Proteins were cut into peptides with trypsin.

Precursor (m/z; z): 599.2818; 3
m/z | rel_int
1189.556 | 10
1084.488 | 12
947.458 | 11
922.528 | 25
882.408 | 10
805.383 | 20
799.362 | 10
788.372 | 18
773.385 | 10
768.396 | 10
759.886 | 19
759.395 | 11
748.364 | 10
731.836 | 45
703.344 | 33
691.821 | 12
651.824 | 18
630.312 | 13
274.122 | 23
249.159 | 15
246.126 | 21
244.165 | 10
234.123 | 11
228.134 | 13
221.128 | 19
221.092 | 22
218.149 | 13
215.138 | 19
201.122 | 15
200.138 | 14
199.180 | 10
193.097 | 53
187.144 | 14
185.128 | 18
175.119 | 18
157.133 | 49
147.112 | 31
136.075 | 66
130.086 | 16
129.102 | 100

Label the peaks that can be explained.
147.112 y1, 218.149 y2, 703.344 y6, 1189.556 y10, 651.824 y11^2, 731.836 y12^2, 788.372 y13^2, 221.092 b2, 129.102 y1-H2O, 130.086 y1-NH3, 200.138 y2-H2O, 201.122 y2-NH3, 193.097 a2, 136.075 Imm-Y

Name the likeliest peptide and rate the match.
GYIC[Carbamidomethyl]IEDNKPDC[Carbamidomethyl]IAK [secure, 99%]